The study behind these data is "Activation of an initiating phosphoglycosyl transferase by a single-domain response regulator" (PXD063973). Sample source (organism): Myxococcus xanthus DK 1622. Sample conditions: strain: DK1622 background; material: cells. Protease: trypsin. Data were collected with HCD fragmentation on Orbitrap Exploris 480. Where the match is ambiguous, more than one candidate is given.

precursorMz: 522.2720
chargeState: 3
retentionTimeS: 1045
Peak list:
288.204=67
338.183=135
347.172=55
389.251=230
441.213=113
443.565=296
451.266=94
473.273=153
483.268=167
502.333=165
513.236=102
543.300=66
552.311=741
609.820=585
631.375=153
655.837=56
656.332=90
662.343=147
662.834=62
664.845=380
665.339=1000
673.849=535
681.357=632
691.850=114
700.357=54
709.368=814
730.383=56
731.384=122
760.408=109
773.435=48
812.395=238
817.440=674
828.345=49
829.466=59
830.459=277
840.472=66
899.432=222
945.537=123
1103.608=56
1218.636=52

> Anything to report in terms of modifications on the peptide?
The answer is no.

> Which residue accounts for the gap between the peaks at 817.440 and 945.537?
The gap comes to 128.097. The residue that fits is lysine (K), residue mass 128.095.

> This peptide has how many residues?
It has 14 residues.

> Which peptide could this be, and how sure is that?
FAQDGTKGEELTLR
Estimated probability: 99%

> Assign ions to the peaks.
y2 288.20, y3 389.25, y4 502.33, y5 631.38, y7 817.44, y8 945.54, y8 2+ 473.27, y10 1103.61, y10 2+ 552.31, y11 1218.64, y11 2+ 609.82, y12 2+ 673.85, y13 2+ 709.37, b3 347.17, y10-H2O 2+ 543.30, y12-H2O 2+ 664.85, y12-NH3 2+ 665.34, y13-H2O 2+ 700.36

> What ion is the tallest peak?
The peak at m/z 665.339 is y12-NH3 2+: the last 12 residues (QDGTKGEELTLR), charge 2+ after loss of ammonia.

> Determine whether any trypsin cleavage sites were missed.
missed=1; after K7.